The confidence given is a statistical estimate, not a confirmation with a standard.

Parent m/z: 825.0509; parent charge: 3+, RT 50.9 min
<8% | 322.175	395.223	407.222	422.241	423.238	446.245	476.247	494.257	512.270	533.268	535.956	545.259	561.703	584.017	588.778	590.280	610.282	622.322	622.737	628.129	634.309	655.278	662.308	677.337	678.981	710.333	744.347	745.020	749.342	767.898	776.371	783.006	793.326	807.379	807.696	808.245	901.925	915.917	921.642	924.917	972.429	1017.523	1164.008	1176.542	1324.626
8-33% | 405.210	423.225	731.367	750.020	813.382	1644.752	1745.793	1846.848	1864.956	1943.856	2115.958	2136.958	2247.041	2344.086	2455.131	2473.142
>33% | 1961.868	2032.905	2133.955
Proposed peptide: EPITADTTFSSFSDDKPTSNQGK (confidence 0.99)
Modifications: none
Formula: C105H161N27O42
Matched intensity: 76%
Bonds covered: 16 of 22
Order not shown by the fragments: D14-K16, S19-G22
Peak labels:
mz,ion
533.268,y5
634.309,y6
731.367,y7
545.259,y10(2+)
1176.542,y11
588.778,y11(2+)
662.308,y12(2+)
749.342,y14(2+)
1644.752,y15
1745.793,y16
1846.848,y17
1961.868,y18
2032.905,y19
2133.955,y20
2247.041,y21
2344.086,y22
512.270,b5
1164.008,b22(2+)
1943.856,y18-H2O
972.429,y18-H2O(2+)
2115.958,y20-H2O
322.175,b3-H2O
423.225,b4-H2O
494.257,b5-H2O
710.333,b7-H2O
2473.142,prec

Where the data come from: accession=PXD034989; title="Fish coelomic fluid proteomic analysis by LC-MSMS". The peptides result from digestion with trypsin. The data come from timsTOF Pro.